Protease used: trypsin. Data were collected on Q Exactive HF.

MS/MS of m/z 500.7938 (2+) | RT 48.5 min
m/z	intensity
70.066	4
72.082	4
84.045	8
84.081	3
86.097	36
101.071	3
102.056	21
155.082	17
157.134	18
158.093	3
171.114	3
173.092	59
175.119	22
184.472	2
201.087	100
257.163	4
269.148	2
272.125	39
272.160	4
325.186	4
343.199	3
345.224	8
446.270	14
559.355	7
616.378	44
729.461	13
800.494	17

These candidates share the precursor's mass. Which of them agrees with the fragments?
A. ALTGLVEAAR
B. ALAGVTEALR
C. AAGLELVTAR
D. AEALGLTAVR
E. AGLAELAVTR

AEALGLTAVR, candidate D. Tally of matched b and y ions: 2 for A, 1 for B, 3 for C, 9 for D and 3 for E.

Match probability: 99%
Annotated peaks:
mz,ion
72.082,immonium V
84.045,immonium E-H2O
86.097,immonium L/I
102.056,immonium E
158.093,y1-NH3
171.114,internal-LG
173.092,a2
175.119,y1
201.087,b2
257.163,y2-NH3
272.125,b3
272.160,internal-GLT
343.199,internal-GLTA
345.224,y3
446.270,y4
559.355,y5
616.378,y6
729.461,y7
800.494,y8